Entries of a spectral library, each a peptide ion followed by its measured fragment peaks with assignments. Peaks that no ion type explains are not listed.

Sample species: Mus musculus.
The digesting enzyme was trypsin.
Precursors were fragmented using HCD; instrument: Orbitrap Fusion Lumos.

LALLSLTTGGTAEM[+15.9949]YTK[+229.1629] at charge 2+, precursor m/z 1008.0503
• 157.133 | 34 a2+
• 185.128 | 100 b2+
• 230.170 | 52 tag ion
• 284.161 | 12 int SLT-H2O
• 296.197 | 65 int LLS-H2O
• 298.213 | 83 b3+
• 302.171 | 9 int SLT
• 314.208 | 23 int LLS
• 376.276 | 77 y1+
• 385.245 | 30 int ALLS
• 477.324 | 72 y2+
• 480.318 | 20 b5-H2O+
• 498.329 | 14 b5+
• 640.387 | 61 y3+
• 723.424 | 70 y4-CH4SO+
• 787.422 | 16 y4+
• 852.467 | 42 y5-CH4SO+
• 916.465 | 11 y5+
• 923.503 | 41 y6-CH4SO+
• 987.502 | 12 y6+
• 1024.550 | 19 y7-CH4SO+
• 1081.573 | 33 y8-CH4SO+
• 1082.576 | 40 y8-CH4SO+ isotope
• 1138.593 | 64 y9-CH4SO+
• 1139.597 | 82 y9-CH4SO+ isotope
• 1202.593 | 16 y9+
• 1239.641 | 54 y10-CH4SO+
• 1240.644 | 69 y10-CH4SO+ isotope
• 1340.689 | 50 y11-CH4SO+
• 1341.692 | 79 y11-CH4SO+ isotope
• 1404.687 | 11 y11+
• 1405.690 | 17 y11+ isotope
• 1453.770 | 10 y12-CH4SO+
• 1540.805 | 13 y13-CH4SO+
Estimated confidence: high
Close rivals: LALSLLTTGGTAEM[+15.9949]YTK[+229.1629] - very low

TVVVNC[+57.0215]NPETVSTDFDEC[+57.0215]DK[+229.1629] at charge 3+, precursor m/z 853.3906
• 120.081 | 35 immonium F
• 133.043 | 7 immonium C(cam)
• 173.128 | 85 a2+
• 201.123 | 80 b2+
• 230.170 | 70 tag ion
• 286.103 | 13 int STD-H2O
• 300.192 | 36 b3+
• 304.114 | 9 int STD
• 310.140 | 31 int PET-H2O
• 328.151 | 17 int PET
• 374.149 | 7 int VNC[+57.0215]
• 376.276 | 100 y1+
• 389.124 | 12 int NC[+57.0215]N
• 399.260 | 7 b4+
• 491.303 | 55 y2+
• 651.333 | 65 y3+
• 762.366 | 19 y4-H2O+
• 780.377 | 43 y4+
• 895.404 | 42 y5+
• 1042.472 | 19 y6+
• 1157.496 | 13 y7+
• 1158.500 | 18 y7+ isotope
• 1258.542 | 9 y8+
• 1345.578 | 12 y9+
Estimated confidence: very high